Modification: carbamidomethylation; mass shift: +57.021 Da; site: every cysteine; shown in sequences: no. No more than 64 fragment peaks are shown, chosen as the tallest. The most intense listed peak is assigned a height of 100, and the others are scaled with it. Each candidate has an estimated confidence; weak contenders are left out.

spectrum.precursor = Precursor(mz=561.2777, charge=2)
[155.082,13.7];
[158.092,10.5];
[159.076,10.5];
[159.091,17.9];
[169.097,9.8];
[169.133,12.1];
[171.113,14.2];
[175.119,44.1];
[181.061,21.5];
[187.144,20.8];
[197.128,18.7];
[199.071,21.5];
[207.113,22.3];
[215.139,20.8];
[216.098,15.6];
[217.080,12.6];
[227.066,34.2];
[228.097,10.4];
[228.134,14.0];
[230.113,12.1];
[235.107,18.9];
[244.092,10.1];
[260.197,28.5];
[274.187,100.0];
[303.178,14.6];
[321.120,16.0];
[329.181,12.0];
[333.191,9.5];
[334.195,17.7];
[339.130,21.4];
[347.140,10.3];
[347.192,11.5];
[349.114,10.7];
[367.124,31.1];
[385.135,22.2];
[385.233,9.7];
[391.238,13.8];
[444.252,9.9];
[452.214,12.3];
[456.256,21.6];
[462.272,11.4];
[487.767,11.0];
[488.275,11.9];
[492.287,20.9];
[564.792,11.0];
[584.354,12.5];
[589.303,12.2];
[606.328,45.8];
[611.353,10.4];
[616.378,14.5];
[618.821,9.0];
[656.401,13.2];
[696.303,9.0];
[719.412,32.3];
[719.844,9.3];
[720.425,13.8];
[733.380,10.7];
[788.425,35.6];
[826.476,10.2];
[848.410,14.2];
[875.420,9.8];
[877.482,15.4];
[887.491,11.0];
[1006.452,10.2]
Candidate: EDGTLNTMIK
ID confidence: very high, 99%
Also possible: none found
Molecular formula: C46H80N12O18S
Theoretical neutral mass: 1120.5434 Da
Mass error: -2.3 ppm
Bonds covered: 6 of 9
Source protein: His/Glu/Gln/Arg/opine family ABC transporter, periplasmic His/Glu/Gln/Arg/opine family-binding protein (SPO1306, Q5LTV6)
Order not fixed by the main ion series: E1-D2, G3-T4, I9-K10
Identified fragments:
[155.082,13.7] <none>;
[158.092,10.5] <none>;
[159.076,10.5] <none>;
[159.091,17.9] <none>;
[169.097,9.8] <none>;
[169.133,12.1] <none>;
[171.113,14.2] <none>;
[175.119,44.1] <none>;
[181.061,21.5] <none>;
[187.144,20.8] <none>;
[197.128,18.7] <none>;
[199.071,21.5] <none>;
[207.113,22.3] <none>;
[215.139,20.8] <none>;
[216.098,15.6] <none>;
[217.080,12.6] <a2>;
[227.066,34.2] <b2-H2O>;
[228.097,10.4] <none>;
[228.134,14.0] <none>;
[230.113,12.1] <none>;
[235.107,18.9] <none>;
[244.092,10.1] <none>;
[260.197,28.5] <y2>;
[274.187,100.0] <none>;
[303.178,14.6] <none>;
[321.120,16.0] <none>;
[329.181,12.0] <TLN internal>;
[333.191,9.5] <none>;
[334.195,17.7] <none>;
[339.130,21.4] <none>;
[347.140,10.3] <NTM internal>;
[347.192,11.5] <none>;
[349.114,10.7] <none>;
[367.124,31.1] <none>;
[385.135,22.2] <b4-H2O>;
[385.233,9.7] <none>;
[391.238,13.8] <y3>;
[444.252,9.9] <none>;
[452.214,12.3] <none>;
[456.256,21.6] <none>;
[462.272,11.4] <none>;
[487.767,11.0] <none>;
[488.275,11.9] <none>;
[492.287,20.9] <y4>;
[564.792,11.0] <none>;
[584.354,12.5] <none>;
[589.303,12.2] <y5-NH3>;
[606.328,45.8] <y5>;
[611.353,10.4] <none>;
[616.378,14.5] <none>;
[618.821,9.0] <none>;
[656.401,13.2] <none>;
[696.303,9.0] <none>;
[719.412,32.3] <y6>;
[719.844,9.3] <none>;
[720.425,13.8] <none>;
[733.380,10.7] <none>;
[788.425,35.6] <none>;
[826.476,10.2] <none>;
[848.410,14.2] <none>;
[875.420,9.8] <none>;
[877.482,15.4] <y8>;
[887.491,11.0] <none>;
[1006.452,10.2] <none>
Probably mixed in: RIADKLGAEAPVIAEK [z=3] - y3 347.19, b4 456.26, b5 584.35, y6 656.40

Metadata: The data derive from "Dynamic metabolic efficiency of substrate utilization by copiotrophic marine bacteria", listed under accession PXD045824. Species in the dataset: Alteromonas macleodii and Ruegeria pomeroyi DSS-3. Sample details: strain: DSS-3; material: cells; medium: glucose + acetate. Enzymatic digestion was performed using trypsin. These spectra were measured on Orbitrap Fusion.